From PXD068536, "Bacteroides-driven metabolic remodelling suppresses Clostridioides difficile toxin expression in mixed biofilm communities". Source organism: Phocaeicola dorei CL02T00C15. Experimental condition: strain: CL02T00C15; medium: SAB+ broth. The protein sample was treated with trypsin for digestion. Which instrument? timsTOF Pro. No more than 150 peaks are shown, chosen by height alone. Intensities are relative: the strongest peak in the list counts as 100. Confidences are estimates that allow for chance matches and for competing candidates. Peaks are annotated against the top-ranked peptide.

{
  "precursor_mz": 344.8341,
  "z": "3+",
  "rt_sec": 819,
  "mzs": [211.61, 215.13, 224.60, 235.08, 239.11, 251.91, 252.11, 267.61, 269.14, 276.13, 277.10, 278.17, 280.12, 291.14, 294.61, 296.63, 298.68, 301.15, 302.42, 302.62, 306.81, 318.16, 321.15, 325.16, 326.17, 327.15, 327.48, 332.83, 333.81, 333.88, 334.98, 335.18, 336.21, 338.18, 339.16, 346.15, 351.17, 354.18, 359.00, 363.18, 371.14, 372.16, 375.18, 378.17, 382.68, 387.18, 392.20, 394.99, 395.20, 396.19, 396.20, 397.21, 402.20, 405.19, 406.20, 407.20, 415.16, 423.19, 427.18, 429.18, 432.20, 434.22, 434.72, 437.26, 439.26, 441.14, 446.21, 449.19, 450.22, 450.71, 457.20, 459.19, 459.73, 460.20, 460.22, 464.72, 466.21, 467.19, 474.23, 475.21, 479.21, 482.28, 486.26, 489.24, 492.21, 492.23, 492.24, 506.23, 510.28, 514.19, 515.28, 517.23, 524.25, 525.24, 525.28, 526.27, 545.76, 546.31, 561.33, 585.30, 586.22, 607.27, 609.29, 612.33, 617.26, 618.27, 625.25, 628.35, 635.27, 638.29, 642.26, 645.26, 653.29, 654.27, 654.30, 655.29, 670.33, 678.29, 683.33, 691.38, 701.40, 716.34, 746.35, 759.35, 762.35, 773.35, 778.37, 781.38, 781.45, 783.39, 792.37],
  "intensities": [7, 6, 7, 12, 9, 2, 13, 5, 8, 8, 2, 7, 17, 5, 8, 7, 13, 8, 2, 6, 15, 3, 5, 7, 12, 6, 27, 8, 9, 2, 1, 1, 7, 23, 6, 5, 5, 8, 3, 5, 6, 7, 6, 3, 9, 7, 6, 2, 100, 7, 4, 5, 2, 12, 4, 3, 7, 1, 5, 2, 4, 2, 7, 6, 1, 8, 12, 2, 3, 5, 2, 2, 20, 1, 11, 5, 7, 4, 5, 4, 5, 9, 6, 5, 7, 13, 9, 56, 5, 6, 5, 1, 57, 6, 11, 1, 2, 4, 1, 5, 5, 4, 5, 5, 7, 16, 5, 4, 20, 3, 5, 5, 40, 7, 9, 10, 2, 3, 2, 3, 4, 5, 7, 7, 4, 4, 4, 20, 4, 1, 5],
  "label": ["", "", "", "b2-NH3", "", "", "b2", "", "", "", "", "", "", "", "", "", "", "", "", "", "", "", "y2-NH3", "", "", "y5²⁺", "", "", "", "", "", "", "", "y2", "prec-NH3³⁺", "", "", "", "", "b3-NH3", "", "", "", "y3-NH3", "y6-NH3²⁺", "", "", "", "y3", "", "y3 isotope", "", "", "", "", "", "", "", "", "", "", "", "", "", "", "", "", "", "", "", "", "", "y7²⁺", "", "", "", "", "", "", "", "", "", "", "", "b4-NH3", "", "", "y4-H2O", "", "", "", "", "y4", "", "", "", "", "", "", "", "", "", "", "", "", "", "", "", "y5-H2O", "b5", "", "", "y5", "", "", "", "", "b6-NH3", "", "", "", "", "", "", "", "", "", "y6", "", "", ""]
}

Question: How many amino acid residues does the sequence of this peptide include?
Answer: The peptide has 8 residues.

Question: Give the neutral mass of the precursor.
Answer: 1031.480 Da, the result of (m/z minus 1.00728) times 3.

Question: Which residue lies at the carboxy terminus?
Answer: That is arginine (R).

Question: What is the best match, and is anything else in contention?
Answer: NHKEEGYR
Assignment confidence: 0.99

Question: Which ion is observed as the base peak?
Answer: The signal at m/z 395.20 corresponds to y3, namely the last 3 residues (GYR), charge 1+.

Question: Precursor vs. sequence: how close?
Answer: The expected m/z is 344.8334, making the error +1.9 ppm.

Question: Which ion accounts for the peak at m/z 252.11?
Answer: That's b2 at m/z 252.11, in other words the first 2 residues (NH), charge 1+.